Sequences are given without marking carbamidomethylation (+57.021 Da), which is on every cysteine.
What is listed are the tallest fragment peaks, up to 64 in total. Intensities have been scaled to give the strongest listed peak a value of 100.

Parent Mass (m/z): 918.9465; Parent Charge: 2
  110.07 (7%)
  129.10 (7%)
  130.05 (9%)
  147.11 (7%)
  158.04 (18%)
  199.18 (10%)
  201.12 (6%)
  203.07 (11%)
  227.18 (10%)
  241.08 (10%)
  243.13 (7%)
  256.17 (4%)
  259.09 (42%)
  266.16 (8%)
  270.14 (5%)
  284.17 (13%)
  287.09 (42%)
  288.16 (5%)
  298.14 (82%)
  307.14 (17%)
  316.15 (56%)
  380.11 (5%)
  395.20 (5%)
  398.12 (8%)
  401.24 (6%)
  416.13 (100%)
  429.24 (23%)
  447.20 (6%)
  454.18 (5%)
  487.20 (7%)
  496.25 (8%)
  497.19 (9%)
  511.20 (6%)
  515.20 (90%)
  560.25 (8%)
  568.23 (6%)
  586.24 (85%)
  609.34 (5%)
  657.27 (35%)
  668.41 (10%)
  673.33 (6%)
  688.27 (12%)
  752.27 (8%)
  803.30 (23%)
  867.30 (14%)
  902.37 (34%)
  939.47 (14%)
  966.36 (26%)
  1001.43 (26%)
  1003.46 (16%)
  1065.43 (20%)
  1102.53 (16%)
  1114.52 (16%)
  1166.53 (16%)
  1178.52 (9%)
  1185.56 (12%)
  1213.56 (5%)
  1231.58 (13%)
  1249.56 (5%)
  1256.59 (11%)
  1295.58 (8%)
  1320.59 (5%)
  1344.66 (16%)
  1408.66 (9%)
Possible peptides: {"DSLILEYGCLLM[Oxidation]EHK": "confident, 99%"}
Modifications: oxidation on M12; Chemical formula: C80H129N19O26S2; Calculated monoisotopic mass: 1835.8798 Da; Cleavages seen: 10 of 14; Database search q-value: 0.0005; Protein match: Nuclear pore complex protein Nup85 (LOC118263953, A0A9R0CX24); Species: Spodoptera frugiperda; Order not shown by the fragments: D1-S2, G8-L10, M12-E13
Annotation:
- 110.07: immonium H
- 129.10: y1-H2O
- 147.11: y1
- 203.07: b2
- 266.16: y2-H2O
- 284.17: y2
- 288.16: a3
- 298.14: b3-H2O
- 316.15: b3
- 395.20: y3-H2O
- 401.24: a4
- 429.24: b4
- 496.25: y4-CH4SO
- 560.25: y4
- 609.34: y5-CH4SO
- 673.33: y5
- 939.47: y8-CH4SO
- 1003.46: y8
- 1102.53: y9-CH4SO
- 1166.53: y9
- 1231.58: y10-CH4SO
- 1295.58: y10
- 1344.66: y11-CH4SO
- 1408.66: y11

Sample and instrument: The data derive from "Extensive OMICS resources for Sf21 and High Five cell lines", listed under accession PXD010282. Organisms in this study: Spodoptera frugiperda and Trichoplusia ni. Sample details: strain: Sf21; material: cells; extract: tryptic peptides, high pH reversed-phase prefractionated; method: MaxQuant Andromeda peak list, HCD FTMS. Protein cleavage by trypsin. The software merged each recognised isotope cluster into one peak at charge 1.